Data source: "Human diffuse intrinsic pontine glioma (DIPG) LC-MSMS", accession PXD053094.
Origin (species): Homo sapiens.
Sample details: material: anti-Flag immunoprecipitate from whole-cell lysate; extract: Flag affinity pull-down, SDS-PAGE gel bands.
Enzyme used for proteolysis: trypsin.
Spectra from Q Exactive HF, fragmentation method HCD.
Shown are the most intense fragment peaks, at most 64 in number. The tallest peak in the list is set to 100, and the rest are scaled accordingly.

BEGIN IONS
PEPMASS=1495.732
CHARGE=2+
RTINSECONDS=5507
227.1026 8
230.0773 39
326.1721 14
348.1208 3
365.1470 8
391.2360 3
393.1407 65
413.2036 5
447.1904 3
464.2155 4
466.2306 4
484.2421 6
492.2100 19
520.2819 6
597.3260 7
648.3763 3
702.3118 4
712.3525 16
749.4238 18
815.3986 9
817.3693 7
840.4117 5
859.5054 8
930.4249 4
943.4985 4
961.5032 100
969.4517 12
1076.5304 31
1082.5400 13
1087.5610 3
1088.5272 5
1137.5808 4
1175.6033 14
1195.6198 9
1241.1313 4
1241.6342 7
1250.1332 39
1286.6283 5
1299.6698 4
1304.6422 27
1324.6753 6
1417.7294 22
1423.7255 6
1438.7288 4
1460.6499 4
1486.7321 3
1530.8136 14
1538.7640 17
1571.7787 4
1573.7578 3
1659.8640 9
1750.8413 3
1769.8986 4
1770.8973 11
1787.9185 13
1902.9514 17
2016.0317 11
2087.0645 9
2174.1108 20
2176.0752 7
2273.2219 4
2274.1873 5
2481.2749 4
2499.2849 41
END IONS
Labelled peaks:
391.2360,y3
520.2819,y4
648.3763,y5
749.4238,y6
961.5032,y8
1076.5304,y9
1175.6033,y10
1304.6422,y11
1417.7294,y12
1530.8136,y13
1659.8640,y14
1787.9185,y15
1902.9514,y16
2016.0317,y17
2087.0645,y18
2174.1108,y19
1087.5610,y19++
2499.2849,y22
1250.1332,y22++
1299.6698,y23++
230.0773,b2
393.1407,b3
492.2100,b4
817.3693,b7
1088.5272,b10
1460.6499,b13
1573.7578,b14
943.4985,y8-H2O
1286.6283,y11-H2O
1769.8986,y15-H2O
1770.8973,y15-NH3
2481.2749,y22-H2O
1241.1313,y22-H2O++
1241.6342,y22-NH3++
365.1470,a3
464.2155,a4
1486.7321,prec-H2O++
227.1026,int PE
326.1721,int VPE
413.2036,int PEVS
484.2421,int PEVSA
597.3260,int PEVSAL
702.3118,int PDTKEM
Top hit: DNYVPEVSALDQEIIEVDPDTKEMLK (near certain, 99%)
Elemental formula: C130H208N30O48S | Theoretical neutral mass: 2989.4478 Da | Explained intensity: 81% | Bonds covered: 19 of 25 | From protein: Small ribosomal subunit protein eS17 (RPS17, P08708) | Location: 82-107 | Residues whose order the peaks leave open: D1-N2, P5-V7, P19-D20, M24-K26